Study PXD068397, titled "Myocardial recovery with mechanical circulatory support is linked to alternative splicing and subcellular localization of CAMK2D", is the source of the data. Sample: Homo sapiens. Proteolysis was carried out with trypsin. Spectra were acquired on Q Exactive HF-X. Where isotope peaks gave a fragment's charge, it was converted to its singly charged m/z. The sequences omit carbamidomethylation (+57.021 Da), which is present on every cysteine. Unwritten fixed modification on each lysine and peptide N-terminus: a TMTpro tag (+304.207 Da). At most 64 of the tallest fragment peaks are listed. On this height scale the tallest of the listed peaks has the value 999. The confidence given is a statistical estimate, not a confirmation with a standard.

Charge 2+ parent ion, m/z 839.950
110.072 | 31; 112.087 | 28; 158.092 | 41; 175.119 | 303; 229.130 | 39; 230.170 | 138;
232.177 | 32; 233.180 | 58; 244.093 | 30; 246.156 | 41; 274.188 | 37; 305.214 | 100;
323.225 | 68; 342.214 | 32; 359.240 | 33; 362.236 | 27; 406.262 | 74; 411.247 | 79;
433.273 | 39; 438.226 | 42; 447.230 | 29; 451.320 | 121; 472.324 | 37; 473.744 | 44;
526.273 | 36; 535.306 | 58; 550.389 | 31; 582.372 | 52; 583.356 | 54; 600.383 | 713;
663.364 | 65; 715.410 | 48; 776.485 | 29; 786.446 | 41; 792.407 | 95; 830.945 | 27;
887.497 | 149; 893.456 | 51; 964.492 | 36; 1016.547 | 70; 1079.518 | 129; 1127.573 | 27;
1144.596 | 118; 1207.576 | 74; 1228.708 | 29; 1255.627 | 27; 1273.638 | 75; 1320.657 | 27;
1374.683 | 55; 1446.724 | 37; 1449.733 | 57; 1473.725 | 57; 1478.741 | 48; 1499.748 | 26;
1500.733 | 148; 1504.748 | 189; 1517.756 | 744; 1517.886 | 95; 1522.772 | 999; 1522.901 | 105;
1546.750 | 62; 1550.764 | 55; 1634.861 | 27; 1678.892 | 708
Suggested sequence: TEQQ(+0.98)TADQLLAR
Estimated probability: 0.99
Chemical formula: C64[13C]7H120N18[15N]2O26
Cleavages seen: 11 of 11
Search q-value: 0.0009
Order taken from the database: none
Ion assignments: y5 at 600.383 | parent at 1678.892 | y1 at 175.119 | y8 at 887.497 | b7 at 1079.518 | y10 at 1144.596 | intact tag at 305.214 | b4 at 792.407 | y11 at 1273.638 | b1 at 406.262 | b8 at 1207.576 | y9 at 1016.547 | b3 at 663.364 | b2 at 535.306 | y5-NH3 at 583.356 | b5 at 893.456 | y6 at 715.410 | y7 at 786.446 | y1-NH3 at 158.092 | y2 at 246.156 | y2-NH3 at 229.130 | y4 at 472.324 | b6 at 964.492 | y3 at 359.240 | y3-NH3 at 342.214 | immonium R-NH3 at 112.087 | b9 at 1320.657 | parent-H2O++ at 830.945 | y10-NH3 at 1127.573 | y11-H2O at 1255.627